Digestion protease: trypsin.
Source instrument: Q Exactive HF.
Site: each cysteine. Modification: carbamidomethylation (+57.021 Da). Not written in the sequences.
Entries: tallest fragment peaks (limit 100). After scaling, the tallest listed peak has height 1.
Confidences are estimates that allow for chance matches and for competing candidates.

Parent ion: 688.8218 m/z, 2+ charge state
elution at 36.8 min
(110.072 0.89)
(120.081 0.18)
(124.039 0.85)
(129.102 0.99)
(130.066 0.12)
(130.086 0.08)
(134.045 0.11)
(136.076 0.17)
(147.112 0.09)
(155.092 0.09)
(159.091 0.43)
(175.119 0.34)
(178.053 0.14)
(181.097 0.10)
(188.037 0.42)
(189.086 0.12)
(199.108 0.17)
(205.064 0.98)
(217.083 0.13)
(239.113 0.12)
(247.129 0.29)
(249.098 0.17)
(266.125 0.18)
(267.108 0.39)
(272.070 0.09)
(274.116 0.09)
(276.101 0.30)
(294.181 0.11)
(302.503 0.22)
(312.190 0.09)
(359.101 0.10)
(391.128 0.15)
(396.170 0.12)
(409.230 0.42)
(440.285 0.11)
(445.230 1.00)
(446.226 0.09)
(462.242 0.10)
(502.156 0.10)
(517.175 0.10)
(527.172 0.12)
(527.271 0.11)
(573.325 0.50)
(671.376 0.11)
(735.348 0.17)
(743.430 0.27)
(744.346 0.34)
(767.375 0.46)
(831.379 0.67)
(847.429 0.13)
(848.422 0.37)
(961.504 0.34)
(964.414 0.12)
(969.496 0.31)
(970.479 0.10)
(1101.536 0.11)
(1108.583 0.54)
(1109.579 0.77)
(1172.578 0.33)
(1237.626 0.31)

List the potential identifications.
* GM(ox)ADQDGLKPTID, high

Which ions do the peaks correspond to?
134.045 is y1, 205.064 is b2, 247.129 is y2, 276.101 is b3, 294.181 is internal PTI-H2O, 312.190 is internal PTI, 391.128 is b4, 440.285 is internal LKPT, 445.230 is y4, 502.156 is b5-NH3, 573.325 is y5, 743.430 is y7, 969.496 is y9-NH3, 1101.536 is y10, 1172.578 is y11

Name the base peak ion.
Peak m/z 445.230 -> y4: the last 4 residues (PTID), charge 1+.

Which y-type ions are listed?
y1, y2, y4, y5, y7, y10 and y11.